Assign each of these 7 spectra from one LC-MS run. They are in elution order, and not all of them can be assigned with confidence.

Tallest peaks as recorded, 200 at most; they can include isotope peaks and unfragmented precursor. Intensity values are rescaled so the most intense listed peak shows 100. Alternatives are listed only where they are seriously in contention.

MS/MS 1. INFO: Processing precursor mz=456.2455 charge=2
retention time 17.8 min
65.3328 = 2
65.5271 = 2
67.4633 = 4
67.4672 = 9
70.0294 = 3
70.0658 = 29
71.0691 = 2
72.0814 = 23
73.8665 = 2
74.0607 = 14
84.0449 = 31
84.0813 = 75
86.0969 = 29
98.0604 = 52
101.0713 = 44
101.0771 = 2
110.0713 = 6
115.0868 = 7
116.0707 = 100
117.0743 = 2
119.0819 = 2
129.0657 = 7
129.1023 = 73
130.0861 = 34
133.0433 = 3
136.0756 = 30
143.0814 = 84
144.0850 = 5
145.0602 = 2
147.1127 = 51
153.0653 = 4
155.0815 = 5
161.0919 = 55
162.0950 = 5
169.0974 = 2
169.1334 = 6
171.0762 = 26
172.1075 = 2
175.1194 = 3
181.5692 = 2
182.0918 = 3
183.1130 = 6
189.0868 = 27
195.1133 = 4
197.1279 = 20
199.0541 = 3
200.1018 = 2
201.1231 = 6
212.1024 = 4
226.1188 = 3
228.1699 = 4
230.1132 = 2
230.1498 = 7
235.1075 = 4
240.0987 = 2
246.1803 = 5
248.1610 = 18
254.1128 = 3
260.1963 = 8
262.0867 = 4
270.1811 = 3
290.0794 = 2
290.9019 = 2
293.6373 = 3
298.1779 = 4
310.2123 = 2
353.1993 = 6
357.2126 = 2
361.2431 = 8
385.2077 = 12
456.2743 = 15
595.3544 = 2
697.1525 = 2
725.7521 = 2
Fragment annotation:
y1 +K 147.11
y2 +T 248.16
y3 +L 361.24
y5 +AY 595.35
y5^2+ 298.18
b2 +ST 189.09
y1-H2O 129.10
y1-NH3 130.09
y2-H2O 230.15
y6-H2O^2+ 353.20
b2-H2O 171.08
a2 161.09
imm T 74.06
imm Q-NH3 84.04
imm K-NH3 84.08
imm L/I 86.10
imm Q 101.07
imm Y 136.08
a2 isotope 162.10
Assignment: STQAYLTK, tentative, 60%

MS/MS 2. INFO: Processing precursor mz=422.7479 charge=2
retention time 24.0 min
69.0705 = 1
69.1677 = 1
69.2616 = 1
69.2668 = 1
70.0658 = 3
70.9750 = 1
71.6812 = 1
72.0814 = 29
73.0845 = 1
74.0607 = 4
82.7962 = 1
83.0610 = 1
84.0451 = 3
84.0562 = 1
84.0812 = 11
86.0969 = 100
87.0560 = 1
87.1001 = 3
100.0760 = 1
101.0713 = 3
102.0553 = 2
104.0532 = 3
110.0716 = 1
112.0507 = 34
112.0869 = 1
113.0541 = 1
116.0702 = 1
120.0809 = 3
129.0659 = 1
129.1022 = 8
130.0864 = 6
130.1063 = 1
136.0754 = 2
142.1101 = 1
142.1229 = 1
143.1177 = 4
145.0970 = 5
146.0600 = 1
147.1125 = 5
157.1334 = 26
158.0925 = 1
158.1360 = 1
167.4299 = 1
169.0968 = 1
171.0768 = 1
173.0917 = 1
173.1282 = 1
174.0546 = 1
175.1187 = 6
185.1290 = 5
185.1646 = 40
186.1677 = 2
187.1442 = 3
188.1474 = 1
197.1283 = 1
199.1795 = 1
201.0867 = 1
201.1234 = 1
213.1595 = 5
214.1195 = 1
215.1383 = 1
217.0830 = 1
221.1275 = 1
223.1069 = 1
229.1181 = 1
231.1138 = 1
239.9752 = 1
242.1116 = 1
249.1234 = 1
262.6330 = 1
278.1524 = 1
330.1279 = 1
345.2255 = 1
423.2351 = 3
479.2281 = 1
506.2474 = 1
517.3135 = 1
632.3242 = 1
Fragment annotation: -
Assignment: unidentified

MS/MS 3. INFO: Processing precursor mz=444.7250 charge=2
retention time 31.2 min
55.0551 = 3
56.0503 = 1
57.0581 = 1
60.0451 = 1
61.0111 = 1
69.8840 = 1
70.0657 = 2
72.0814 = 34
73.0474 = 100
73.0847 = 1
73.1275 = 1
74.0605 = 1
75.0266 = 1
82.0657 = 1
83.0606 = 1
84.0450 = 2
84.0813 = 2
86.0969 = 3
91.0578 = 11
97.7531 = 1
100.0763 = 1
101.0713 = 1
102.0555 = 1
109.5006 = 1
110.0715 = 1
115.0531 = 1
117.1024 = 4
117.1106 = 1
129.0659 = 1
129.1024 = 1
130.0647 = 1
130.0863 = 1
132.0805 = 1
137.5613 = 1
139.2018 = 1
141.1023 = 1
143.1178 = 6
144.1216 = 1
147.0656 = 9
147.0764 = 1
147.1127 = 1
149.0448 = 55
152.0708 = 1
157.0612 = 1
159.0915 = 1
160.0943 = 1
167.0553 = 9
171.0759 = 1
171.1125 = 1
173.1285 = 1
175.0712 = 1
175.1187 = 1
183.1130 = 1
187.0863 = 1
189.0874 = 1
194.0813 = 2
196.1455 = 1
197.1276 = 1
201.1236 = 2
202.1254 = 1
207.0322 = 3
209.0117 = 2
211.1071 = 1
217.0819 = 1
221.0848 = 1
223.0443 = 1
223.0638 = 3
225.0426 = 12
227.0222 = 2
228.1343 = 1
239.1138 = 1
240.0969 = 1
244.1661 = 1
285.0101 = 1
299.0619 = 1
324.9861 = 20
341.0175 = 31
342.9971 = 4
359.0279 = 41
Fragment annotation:
y1 +R 175.12
b2 +QV 228.13
b2-NH3 211.11
a1 101.07
imm V 72.08
imm E-H2O 84.05
imm L/I 86.10
imm E 102.06
imm V isotope 73.08
Assignment: QVEELDR, speculative, 30%

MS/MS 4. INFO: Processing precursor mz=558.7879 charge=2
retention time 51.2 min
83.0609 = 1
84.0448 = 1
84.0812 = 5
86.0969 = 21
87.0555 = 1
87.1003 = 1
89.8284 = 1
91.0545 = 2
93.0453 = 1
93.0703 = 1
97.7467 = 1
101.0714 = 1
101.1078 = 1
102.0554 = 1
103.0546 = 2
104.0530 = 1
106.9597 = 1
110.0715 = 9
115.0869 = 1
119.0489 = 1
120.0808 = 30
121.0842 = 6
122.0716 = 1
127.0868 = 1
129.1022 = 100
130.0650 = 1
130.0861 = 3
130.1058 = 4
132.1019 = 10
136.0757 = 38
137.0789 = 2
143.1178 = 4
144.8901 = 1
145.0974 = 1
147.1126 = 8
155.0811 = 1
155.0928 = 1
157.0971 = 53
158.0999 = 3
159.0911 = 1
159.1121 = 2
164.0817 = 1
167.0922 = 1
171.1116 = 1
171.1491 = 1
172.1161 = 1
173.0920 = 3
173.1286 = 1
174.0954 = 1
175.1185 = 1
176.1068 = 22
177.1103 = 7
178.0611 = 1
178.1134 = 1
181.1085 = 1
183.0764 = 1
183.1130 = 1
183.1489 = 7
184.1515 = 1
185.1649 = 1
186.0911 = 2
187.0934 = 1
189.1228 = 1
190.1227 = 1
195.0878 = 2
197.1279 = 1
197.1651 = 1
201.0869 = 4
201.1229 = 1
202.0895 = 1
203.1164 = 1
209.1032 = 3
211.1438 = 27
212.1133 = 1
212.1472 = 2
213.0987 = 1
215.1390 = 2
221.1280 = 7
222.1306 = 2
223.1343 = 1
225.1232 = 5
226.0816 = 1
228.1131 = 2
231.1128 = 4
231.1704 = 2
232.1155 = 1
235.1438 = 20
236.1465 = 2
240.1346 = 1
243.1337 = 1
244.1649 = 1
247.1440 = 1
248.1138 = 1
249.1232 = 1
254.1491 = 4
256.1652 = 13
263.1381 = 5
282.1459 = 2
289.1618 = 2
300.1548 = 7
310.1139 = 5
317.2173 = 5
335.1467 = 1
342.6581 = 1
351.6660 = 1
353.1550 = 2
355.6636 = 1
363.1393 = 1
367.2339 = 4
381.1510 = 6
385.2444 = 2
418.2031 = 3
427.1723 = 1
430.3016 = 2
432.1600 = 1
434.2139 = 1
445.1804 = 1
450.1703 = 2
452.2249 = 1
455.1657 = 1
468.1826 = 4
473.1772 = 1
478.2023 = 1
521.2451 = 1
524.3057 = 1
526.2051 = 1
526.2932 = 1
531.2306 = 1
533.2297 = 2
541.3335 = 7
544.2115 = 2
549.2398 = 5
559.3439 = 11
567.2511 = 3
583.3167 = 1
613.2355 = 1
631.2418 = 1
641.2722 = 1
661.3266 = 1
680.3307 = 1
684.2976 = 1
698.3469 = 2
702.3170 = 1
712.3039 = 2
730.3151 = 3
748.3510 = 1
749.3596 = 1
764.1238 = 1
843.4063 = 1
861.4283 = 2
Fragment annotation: -
Assignment: not identified

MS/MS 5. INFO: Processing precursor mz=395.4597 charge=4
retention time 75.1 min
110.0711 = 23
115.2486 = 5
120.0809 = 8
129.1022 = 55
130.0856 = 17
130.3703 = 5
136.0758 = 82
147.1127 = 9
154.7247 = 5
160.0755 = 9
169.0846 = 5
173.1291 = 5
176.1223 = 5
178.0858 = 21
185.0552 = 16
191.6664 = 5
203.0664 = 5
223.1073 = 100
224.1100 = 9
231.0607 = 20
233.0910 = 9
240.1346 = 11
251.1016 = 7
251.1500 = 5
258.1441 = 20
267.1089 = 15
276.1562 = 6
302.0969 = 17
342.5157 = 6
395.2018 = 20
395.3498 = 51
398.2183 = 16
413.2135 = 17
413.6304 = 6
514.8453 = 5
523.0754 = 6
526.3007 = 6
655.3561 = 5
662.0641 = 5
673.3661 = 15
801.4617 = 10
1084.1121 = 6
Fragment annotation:
y1 +K 147.11
y2 +E 276.16
y3 +H 413.21
y4 +L 526.30
y5 +F 673.37
y6 +K 801.46
y1-H2O 129.10
y1-NH3 130.09
y2-H2O 258.14
y3-H2O 395.20
y5-H2O 655.36
a2 173.13
internal DDA 302.10
internal FLH 398.22
imm H 110.07
imm F 120.08
imm Y 136.08
Assignment: ISYDDALKFLHEK, firm, 99%
Calculated monoisotopic mass: 1577.8090 Da

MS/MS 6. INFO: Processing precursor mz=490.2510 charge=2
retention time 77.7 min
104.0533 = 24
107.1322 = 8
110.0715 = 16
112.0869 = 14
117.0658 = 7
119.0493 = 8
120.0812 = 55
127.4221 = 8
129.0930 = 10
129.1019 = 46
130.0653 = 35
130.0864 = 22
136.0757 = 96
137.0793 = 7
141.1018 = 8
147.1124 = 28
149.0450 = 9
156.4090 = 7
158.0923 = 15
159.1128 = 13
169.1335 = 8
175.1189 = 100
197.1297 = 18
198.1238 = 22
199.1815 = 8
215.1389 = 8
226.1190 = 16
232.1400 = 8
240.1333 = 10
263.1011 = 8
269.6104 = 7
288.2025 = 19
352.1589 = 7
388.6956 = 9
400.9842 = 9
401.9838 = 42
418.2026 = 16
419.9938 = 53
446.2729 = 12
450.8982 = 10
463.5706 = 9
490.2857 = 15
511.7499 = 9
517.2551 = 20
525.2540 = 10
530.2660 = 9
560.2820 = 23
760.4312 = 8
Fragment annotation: -
Assignment: no confident match

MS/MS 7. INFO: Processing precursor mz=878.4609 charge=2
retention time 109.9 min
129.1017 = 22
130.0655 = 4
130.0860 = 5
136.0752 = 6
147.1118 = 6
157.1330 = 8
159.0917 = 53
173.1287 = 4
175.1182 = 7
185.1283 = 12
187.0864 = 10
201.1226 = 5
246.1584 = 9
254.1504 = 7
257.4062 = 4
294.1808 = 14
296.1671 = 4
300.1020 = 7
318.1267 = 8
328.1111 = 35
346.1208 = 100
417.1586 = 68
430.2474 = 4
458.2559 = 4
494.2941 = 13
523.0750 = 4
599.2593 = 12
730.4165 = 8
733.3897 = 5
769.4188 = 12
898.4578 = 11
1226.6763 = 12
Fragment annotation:
y1 +K 147.11
y2 +F 294.18
y4 +SL 494.29
y6 +FQ 769.42
y7 +E 898.46
y1-H2O 129.10
y1-NH3 130.09
imm W 159.09
Assignment: (ac)-MWAISVKEFQSLFK, fair, 75% or MWAISVK(ac)EFQSLFK, speculative, 10%
Localization is not certain.

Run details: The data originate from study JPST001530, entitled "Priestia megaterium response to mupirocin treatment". The sample is from Priestia megaterium NBRC 15308 = ATCC 14581. Proteomic analysis of Priestia megaterium cells on a Q Exactive mass spectrometer. The digesting enzyme was trypsin. Analysis was carried out on Q Exactive.